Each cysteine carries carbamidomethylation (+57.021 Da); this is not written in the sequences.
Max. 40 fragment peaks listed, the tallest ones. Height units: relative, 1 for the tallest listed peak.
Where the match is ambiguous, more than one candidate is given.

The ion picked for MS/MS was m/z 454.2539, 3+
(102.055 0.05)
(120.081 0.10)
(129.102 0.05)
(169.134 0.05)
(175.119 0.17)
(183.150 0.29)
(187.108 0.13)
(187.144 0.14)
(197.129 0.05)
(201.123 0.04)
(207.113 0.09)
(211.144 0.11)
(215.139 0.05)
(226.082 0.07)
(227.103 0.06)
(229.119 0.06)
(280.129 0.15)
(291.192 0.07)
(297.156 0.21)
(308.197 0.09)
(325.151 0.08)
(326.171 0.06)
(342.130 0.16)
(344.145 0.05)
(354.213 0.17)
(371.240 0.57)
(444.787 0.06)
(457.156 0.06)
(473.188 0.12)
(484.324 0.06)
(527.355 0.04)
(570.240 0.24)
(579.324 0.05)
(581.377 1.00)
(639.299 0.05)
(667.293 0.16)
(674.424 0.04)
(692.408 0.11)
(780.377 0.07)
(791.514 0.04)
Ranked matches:
1) IDDEIPPPLPVR [high, 98%]
Theoretical neutral mass: 1359.7398 Da; Precursor mass error: +0.0 ppm; Backbone bonds with an ion: 7 of 11; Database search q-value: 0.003
Peak annotations: 175.119 [y1] | 371.240 [y3] | 484.324 [y4] | 581.377 [y5] | 291.192 [y5++] | 444.787 [y8++] | 229.119 [b2] | 344.145 [b3] | 473.188 [b4] | 780.377 [b7] | 354.213 [y3-NH3] | 201.123 [a2] | 169.134 [PV-CO internal] | 183.150 [IP-CO internal] | 197.129 [PV internal] | 211.144 [IP internal] | 308.197 [IPP internal] | 102.055 [immonium E]

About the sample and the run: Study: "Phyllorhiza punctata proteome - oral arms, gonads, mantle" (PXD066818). Experimental condition: organism: Phyllorhiza punctata; material: oral arms; setting: aquarium-maintained adults. The digest was prepared with trypsin. Data acquired on Q Exactive HF.